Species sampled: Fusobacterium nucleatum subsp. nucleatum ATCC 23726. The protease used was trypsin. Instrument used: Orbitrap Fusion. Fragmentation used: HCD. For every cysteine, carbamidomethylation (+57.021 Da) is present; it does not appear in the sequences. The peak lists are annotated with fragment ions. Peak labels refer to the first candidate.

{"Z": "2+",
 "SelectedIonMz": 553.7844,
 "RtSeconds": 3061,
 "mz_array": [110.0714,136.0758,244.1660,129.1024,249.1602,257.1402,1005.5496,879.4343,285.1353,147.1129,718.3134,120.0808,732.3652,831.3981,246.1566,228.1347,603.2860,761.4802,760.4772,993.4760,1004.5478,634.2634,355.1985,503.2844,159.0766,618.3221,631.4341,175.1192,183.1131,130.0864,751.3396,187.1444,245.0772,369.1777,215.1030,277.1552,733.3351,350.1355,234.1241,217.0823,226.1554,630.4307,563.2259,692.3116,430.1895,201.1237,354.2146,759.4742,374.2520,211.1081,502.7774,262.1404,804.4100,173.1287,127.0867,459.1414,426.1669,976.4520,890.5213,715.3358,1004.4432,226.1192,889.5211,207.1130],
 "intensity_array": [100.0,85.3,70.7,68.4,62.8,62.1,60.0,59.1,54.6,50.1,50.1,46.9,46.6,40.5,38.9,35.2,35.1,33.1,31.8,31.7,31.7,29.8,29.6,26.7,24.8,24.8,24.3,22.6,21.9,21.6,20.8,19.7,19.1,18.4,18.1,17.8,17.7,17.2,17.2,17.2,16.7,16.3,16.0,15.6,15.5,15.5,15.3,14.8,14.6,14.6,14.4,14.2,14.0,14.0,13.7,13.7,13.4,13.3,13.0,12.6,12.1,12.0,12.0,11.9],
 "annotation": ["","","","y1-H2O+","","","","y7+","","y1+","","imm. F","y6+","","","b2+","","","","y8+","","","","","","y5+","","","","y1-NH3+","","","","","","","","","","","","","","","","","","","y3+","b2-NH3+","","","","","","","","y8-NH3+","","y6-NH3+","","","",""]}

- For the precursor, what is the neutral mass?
  From (m/z − 1.00728) × 2 we get 1105.554 Da.

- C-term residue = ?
  Lysine, written K.

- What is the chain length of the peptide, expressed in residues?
  9 amino acid residues.

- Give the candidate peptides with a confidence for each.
  1. INFNDEARK: high

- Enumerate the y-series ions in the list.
  y1, y3, y5, y6, y7 and y8.